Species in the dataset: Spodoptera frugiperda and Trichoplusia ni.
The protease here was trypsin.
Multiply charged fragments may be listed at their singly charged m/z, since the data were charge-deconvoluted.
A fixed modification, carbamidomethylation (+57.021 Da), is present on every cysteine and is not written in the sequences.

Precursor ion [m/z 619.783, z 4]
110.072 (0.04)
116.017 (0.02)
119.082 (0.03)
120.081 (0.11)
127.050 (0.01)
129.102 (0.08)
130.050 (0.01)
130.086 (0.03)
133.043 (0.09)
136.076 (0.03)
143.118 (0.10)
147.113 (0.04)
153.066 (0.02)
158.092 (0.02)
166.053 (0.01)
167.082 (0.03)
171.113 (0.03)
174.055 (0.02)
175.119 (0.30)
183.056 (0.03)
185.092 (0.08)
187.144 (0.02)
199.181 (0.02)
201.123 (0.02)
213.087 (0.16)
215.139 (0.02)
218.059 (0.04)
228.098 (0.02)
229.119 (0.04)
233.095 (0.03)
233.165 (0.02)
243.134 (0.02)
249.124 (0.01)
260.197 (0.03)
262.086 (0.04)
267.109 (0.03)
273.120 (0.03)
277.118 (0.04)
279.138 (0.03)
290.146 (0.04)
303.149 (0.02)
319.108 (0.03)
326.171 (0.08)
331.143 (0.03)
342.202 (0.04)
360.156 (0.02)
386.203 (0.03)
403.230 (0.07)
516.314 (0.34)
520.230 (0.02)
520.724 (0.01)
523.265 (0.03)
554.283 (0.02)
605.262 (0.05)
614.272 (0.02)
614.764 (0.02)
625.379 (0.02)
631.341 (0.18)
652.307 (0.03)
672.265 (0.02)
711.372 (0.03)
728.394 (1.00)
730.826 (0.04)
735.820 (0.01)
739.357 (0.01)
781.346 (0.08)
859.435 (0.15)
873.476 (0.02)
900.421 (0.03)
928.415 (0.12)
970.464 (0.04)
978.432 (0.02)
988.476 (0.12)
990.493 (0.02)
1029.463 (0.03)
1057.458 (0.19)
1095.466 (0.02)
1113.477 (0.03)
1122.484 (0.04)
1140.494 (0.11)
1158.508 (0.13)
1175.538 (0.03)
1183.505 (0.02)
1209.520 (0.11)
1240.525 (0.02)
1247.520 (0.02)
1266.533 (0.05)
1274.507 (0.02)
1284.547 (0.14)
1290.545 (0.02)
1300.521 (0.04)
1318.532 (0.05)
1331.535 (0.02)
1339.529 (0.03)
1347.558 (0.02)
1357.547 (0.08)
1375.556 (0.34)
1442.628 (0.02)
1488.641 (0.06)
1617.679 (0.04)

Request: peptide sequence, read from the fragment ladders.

From precursor m/z 619.783 and charge 4+, the neutral mass comes to 2475.103 Da.

With water plus a proton (19.018) as the starting point, the y ladder from the C-terminus reads:
y1 175.119: +156.101 = R
y2 290.146: +115.027 = D
y3 403.230: +113.084 = L/I
y4 516.314: +113.084 = L/I
y5 631.341: +115.027 = D
y6 728.394: +97.053 = P
y7 859.435: +131.041 = M
y8 988.476: +129.041 = E
Remaining mass between the last y ion and MH+: 1487.63 = an unresolved gap

b ions read from the N-terminal end; the starting point is a proton (1.007):
b(n) 386.203: +385.196 = an unresolved gap
b(n) 523.265: +137.062 = H
b(n) 652.307: +129.042 = E
b(n) 781.346: +129.039 = E
b(n) 928.415: +147.069 = F
b(n) 1057.458: +129.043 = E
b(n) 1158.508: +101.050 = T
b(n) 1318.532: +160.024 = C(+57.02)
b(n) 1375.556: +57.024 = G
b(n) 1488.641: +113.085 = L/I
b(n) 1617.679: +129.038 = E

These singly charged ions give only part of the sequence: {385.196}HEEFETCGLEMPDLLDR. L = Leu or Ile.

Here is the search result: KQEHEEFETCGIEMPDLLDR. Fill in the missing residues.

The gap of 385.196 is KQE, calculated 385.196.
Its calculated mass is 2475.105 Da, and the precursor gives 2475.103.

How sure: secure, 99%
What each peak is: 175.119 -> y1, 290.146 -> y2, 403.230 -> y3, 516.314 -> y4, 631.341 -> y5, 728.394 -> y6, 859.435 -> y7, 988.476 -> y8, 386.203 -> b3, 523.265 -> b4, 652.307 -> b5, 781.346 -> b6, 928.415 -> b7, 1057.458 -> b8, 1158.508 -> b9, 1318.532 -> b10, 1375.556 -> b11, 1488.641 -> b12, 1617.679 -> b13, 158.092 -> y1-NH3, 273.120 -> y2-NH3, 711.372 -> y6-NH3, 970.464 -> y8-H2O, 120.081 -> b2-H2O++, 185.092 -> b3-NH3++, 520.230 -> b8-H2O++, 520.724 -> b8-NH3++, 1140.494 -> b9-H2O, 1300.521 -> b10-H2O, 1357.547 -> b11-H2O, 735.820 -> b12-H2O++, 900.421 -> a7, 1029.463 -> a8, 1290.545 -> a10, 1347.558 -> a11, 143.118 -> int(GI-CO), 171.113 -> int(GI), 201.123 -> int(DL-CO), 213.087 -> int(PD), 215.139 -> int(IE-CO), 218.059 -> int(CG), 229.119 -> int(DL), 243.134 -> int(IE), 249.124 -> int(EF-CO), 262.086 -> int(TC), 267.109 -> int(EH), 277.118 -> int(EF), 319.108 -> int(TCG), 326.171 -> int(PDL), 331.143 -> int(CGI), 342.202 -> int(DLL), 554.283 -> int(PDLLD), 110.072 -> imm. H, 133.043 -> imm. C(cam)